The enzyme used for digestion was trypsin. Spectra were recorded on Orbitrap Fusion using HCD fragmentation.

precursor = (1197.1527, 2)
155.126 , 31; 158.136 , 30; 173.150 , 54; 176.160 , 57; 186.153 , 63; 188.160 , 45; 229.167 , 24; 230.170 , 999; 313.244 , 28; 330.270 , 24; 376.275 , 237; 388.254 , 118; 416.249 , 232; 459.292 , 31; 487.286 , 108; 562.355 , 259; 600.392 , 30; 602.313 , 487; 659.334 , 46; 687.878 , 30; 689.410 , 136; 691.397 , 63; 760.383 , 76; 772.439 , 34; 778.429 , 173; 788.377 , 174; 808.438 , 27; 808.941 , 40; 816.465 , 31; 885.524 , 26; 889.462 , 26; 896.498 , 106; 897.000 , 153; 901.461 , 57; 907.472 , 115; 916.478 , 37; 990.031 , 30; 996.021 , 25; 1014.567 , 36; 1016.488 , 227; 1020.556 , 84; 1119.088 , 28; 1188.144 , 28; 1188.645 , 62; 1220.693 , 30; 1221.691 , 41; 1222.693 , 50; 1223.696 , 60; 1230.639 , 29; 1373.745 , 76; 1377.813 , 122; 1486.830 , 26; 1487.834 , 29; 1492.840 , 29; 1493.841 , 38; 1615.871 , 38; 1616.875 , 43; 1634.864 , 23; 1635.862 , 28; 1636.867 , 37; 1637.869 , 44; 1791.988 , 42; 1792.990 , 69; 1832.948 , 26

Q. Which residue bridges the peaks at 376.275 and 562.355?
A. The residue mass of tryptophan (W) is 186.079, which matches the gap of 186.080.

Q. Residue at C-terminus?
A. K = lysine.

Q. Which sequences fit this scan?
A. (tmt)-WADGEIDK(tmt)IESEWK(tmt)
P(correct): 0.99

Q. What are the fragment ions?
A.
tag ion: 230.170
b3: 602.313
y2: 562.355
y1: 376.275
b1: 416.249
b7: 1016.488
b5: 788.377
y4: 778.429
y11++ M+1: 897.000
y7++: 689.410
y7: 1377.813
a1: 388.254
y5: 907.472
b2: 487.286
y11++: 896.498
y6: 1020.556
b8: 1373.745
a5: 760.383
y11 M+1: 1792.990
y3: 691.397
precursor-NH3++: 1188.645
b6: 901.461
b4: 659.334
b10 M+1: 1616.875
y11: 1791.988
b10++ M+1: 808.941
y8 M+1: 1493.841
b10: 1615.871
b12++: 916.478
a2: 459.292
K(tmt)IE internal: 600.392
b9 M+1: 1487.834
y8: 1492.840
precursor-H2O++: 1188.144
b10++: 808.438
y5-H2O: 889.462
b9: 1486.830

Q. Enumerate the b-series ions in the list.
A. b1, b2, b3, b4, b5, b6, b7, b8, b9, b10 and b12.

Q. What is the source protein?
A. ATP synthase subunit b, mitochondrial (ATPsynB, Q94516), residues 113 to 126.